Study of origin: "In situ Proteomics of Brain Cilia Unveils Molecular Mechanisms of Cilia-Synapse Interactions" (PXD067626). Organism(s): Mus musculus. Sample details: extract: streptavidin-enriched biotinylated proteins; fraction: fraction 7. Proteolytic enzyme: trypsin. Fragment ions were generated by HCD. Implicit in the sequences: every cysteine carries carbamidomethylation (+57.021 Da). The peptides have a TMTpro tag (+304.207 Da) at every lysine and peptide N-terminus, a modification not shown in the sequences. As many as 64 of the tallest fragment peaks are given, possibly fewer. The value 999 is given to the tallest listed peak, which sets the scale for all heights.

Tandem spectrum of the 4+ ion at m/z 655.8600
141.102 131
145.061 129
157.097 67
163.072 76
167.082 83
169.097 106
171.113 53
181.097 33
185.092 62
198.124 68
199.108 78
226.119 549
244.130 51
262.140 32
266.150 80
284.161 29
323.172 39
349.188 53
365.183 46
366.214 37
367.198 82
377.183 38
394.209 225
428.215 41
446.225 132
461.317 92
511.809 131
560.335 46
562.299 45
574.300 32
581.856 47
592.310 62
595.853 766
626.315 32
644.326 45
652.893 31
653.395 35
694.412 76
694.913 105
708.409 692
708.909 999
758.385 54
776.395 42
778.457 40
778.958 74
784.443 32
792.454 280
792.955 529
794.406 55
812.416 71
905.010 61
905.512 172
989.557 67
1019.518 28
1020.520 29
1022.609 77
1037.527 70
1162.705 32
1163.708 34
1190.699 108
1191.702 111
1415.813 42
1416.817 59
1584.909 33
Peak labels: b11 2+ iso1 (708.909), b9 2+ (595.853), b11 2+ (708.409), internal PQ (226.119), b13 2+ iso1 (792.955), b13 2+ (792.454), internal PPAQ (394.209), y5 (446.225), b7 2+ (511.809), internal PA-CO (141.102), y2-H2O (145.061), b9 iso1 (1191.702), b9 (1190.699), internal PA (169.097), b1 (461.317), internal PS-H2O (167.082), internal PAPT (367.198), internal PPA (266.150), internal PT (199.108), b7 (1022.609), y2 (163.072), y9 (812.416), y11 (1037.527), internal PQ-CO (198.124), internal VG (157.097), internal PQPAPT (592.310), internal PS (185.092), b15 2+ (905.010), b11 iso1 (1416.817), y9-H2O (794.406), internal PT-CO (171.113), y3-H2O (244.130), b8 2+ (560.335), internal PPPAQA (562.299), y7 (644.326), b11 (1415.813), y5-H2O (428.215), internal PQP (323.172), a9 iso1 (1163.708), internal PT-H2O (181.097), y7-H2O (626.315), a9 (1162.705), y3 (262.140), internal PSV (284.161), y11-H2O iso1 (1020.520), y11-H2O (1019.518)
Interpretation: RPPPAQAPAPQPAPQPAPTPSVGS (strong, 90%)
PTMs: only the fixed ones | Elemental formula: C111[13C]7H187N31[15N]2O34 | Calculated monoisotopic mass: 2619.4094 Da | Error: +0.6 ppm | Order not shown by the fragments: P2-A7, P10-Q11, P12-A13, P14-Q15, P16-A17, P18-T19, P20-S21, G23-S24